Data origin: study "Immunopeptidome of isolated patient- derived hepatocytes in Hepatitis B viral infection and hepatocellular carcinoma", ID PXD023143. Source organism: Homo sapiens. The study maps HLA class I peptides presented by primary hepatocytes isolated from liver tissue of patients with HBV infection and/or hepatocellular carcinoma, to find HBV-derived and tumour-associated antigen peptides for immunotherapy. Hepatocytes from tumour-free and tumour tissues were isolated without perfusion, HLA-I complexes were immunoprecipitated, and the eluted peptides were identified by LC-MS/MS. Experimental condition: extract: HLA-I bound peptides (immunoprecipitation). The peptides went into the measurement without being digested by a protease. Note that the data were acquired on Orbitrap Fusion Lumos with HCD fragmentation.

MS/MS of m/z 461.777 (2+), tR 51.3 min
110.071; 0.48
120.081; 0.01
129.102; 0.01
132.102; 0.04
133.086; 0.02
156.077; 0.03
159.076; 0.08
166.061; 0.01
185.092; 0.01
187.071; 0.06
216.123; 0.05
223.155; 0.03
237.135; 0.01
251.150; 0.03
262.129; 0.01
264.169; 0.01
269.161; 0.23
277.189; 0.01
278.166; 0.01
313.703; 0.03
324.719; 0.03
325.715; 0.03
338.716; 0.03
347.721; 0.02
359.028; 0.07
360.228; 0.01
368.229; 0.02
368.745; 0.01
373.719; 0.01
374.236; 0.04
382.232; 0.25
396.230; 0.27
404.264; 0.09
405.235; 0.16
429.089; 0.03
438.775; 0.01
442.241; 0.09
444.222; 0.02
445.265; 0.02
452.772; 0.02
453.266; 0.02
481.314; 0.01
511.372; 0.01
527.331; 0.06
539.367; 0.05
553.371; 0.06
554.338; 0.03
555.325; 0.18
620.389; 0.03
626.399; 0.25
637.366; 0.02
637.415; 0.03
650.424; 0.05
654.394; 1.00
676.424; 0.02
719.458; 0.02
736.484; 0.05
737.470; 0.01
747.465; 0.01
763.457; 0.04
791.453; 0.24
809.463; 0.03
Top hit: DAVRIVHI, high
Chemical formula: C41H71N13O11; Explained intensity: 73%; Backbone bonds with an ion: 7 of 7; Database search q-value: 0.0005; Source protein: Lys-63-specific deubiquitinase BRCC36 (BRCC3, P46736); Measured neutral mass: 921.539 Da; Stretches of unproven order: none
Annotation:
y1	132.102
y2	269.161
y3	368.229
y4	481.314
y5	637.415
y6	736.484
y6^2	368.745
y7^2	404.264
b2	187.071
b4	442.241
b5	555.325
b5^2	278.166
b6	654.394
b7	791.453
b7^2	396.230
y2-H2O	251.150
y5-NH3	620.389
y6-NH3	719.458
y6-NH3^2	360.228
b6-NH3	637.366
a2	159.076
a5	527.331
a6	626.399
a7	763.457
precursor-H2O^2	452.772
precursor-NH3^2	453.266
internal VH	237.135
imm. H	110.071